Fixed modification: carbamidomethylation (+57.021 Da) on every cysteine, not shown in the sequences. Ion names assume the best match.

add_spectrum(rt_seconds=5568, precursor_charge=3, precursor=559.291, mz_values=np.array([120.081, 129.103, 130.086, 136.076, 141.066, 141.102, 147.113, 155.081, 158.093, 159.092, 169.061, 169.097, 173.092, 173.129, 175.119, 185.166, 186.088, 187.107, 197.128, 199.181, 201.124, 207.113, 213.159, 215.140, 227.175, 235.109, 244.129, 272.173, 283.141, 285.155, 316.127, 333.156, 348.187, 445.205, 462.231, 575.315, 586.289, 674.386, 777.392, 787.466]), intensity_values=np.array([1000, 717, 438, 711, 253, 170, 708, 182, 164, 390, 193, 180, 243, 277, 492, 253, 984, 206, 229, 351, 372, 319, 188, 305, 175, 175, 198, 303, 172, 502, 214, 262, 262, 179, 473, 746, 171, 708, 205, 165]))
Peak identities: {"186.088": "b2", "575.315": "y6", "129.103": "y1-H2O", "674.386": "y7", "147.113": "y1", "285.155": "b3", "462.231": "y5", "130.086": "y1-NH3", "348.187": "y4", "316.127": "NGGS internal", "169.061": "b2-NH3", "445.205": "y5-NH3", "586.289": "b6", "787.466": "y8", "158.093": "a2"}
Best candidate: ANVVSDSSEIVLNGGSK (prob. 0.99)
PTMs: none; Molecular formula: C69H118N20O28; Calculated mass: 1674.8424 Da; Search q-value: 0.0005; Protein match: V-type proton ATPase 116 kDa subunit a 2 (vha-5, G5EEK9); Protein positions: 713-729; Species: Caenorhabditis elegans; Order not fixed by the main ion series: A1-N2, V4-D6, S7-E9, G14-S16

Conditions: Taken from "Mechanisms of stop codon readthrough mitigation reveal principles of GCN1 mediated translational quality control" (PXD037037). Species listed for the study: Caenorhabditis elegans and Homo sapiens. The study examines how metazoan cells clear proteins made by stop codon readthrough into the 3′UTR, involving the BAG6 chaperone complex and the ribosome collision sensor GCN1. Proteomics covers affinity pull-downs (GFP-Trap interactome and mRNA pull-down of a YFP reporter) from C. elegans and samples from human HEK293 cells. Proteolytic enzyme: trypsin. Spectra were recorded on Q Exactive HF using HCD fragmentation.